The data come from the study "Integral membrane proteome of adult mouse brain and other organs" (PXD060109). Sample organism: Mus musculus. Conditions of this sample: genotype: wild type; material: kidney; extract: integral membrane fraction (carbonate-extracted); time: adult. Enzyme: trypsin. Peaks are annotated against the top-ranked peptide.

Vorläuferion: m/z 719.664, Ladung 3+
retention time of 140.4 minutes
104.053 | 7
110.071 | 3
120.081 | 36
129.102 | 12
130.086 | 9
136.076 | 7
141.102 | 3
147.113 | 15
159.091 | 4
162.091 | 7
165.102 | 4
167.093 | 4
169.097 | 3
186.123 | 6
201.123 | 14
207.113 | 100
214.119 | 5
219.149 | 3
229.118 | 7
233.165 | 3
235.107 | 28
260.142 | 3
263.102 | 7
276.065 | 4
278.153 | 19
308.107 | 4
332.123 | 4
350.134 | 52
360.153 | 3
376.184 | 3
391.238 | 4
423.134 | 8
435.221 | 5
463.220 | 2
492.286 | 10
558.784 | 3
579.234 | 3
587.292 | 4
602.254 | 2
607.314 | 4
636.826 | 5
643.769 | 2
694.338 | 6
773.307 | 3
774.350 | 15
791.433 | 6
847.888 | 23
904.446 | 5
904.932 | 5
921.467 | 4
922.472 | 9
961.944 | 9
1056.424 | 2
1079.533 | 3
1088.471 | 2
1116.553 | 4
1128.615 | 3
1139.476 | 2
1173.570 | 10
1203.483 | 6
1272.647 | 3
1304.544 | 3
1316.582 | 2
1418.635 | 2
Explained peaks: {"147.113": "y1+ +K", "278.153": "y2+ +M", "391.238": "y3+ +L", "492.286": "y4+ +T", "607.314": "y5+ +D", "791.433": "y7+ +AL", "922.472": "y8+ +M", "1116.553": "y9+ +H(cam)", "558.784": "y9++", "1173.570": "y10+ +G", "587.292": "y10++", "1272.647": "y11+ +V", "636.826": "y11++", "694.338": "y12++ +D", "774.350": "y13++ +C(cam)", "847.888": "y14++ +F", "961.944": "y16++ +DI", "235.107": "b2+ +SF", "350.134": "b3+ +D", "463.220": "b4+ +I", "129.102": "y1-H2O+", "130.086": "y1-NH3+", "260.142": "y2-H2O+", "332.123": "b3-H2O+", "207.113": "a2+", "435.221": "a4+", "201.123": "int. DI-CO", "229.118": "int. DI", "263.102": "int. FD", "276.065": "int. C(cam)D", "308.107": "int. FC(cam)", "376.184": "int. FDI", "423.134": "int. FC(cam)D", "104.053": "Imm-M", "110.071": "Imm-H", "120.081": "Imm-F"}
Possible peptides:
1. SFDIFC(cam)DVGH(cam)MALDTLMK (prob. 0.90)
Modifications: carbamidomethylation on C6 and carbamidomethylation on H10
Elemental formula: C94H145N23O29S3
Protein match: Cytochrome P450 4B1 (Cyp4b1, Q64462)
Neutral mass: 2155.970 Da
Order not fixed by the main ion series: S1-F2, A12-L13